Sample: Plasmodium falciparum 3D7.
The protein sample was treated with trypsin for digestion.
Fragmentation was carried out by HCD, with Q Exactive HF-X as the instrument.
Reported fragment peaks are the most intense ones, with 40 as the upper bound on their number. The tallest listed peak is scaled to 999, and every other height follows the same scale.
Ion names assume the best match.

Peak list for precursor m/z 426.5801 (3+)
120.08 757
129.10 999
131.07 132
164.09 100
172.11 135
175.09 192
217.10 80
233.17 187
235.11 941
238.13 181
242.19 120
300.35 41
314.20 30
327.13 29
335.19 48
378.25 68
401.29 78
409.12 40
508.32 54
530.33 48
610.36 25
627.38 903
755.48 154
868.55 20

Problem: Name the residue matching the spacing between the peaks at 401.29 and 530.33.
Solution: The difference is 129.04, which corresponds to glutamate (E), residue mass 129.04.

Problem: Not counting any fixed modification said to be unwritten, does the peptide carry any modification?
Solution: Nope.

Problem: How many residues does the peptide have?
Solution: Length: 10 residues.

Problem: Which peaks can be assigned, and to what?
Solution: {"a2": 235.11, "y5": 627.38, "imm(F)": 120.08, "y6": 755.48, "int LK": 242.19, "y3": 401.29, "y6^2": 378.25, "y8^2": 508.32, "y4": 530.33, "y5^2": 314.20, "y5-17": 610.36}

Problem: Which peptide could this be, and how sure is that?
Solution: DFFLKPELLR, probability 99%

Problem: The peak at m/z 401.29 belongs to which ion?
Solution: Ion: y3. m/z: 401.29. Corresponds to the last 3 residues (LLR), charge 1+.